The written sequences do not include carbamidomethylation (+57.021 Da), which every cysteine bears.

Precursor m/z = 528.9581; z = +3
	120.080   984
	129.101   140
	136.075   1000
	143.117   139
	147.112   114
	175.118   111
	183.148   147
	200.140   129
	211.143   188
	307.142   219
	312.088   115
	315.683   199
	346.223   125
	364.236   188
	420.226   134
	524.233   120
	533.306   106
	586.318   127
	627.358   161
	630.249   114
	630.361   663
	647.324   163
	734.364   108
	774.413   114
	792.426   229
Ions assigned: y1 at 147.112 | y2 at 307.142 | y3 at 420.226 | y4 at 533.306 | y5 at 630.361 | y5++ at 315.683 | b3 at 364.236 | b7 at 792.426 | y1-H2O at 129.101 | b3-H2O at 346.223 | b6-H2O at 627.358 | b7-H2O at 774.413 | internal LP-CO at 183.148 | internal LP at 211.143 | imm F at 120.080 | imm Y at 136.075
Peptide: HILPPSFYPLLCK
Certainty: 0.99
Modifications: only the fixed ones
Molecular formula: C77H117N17O17S
Monoisotopic mass: 1583.8534 Da
Bond coverage: 7 of 12
Protein's organism: Caenorhabditis elegans

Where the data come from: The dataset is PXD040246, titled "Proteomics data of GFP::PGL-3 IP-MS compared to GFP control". Material from Caenorhabditis elegans was analysed. Recorded for this sample: material: embryos; treatment: heat stress (26 °C); extract: GFP-Trap immunoprecipitation. Digestion of the proteins employed trypsin. How were the spectra acquired? On Orbitrap Exploris 480, using HCD.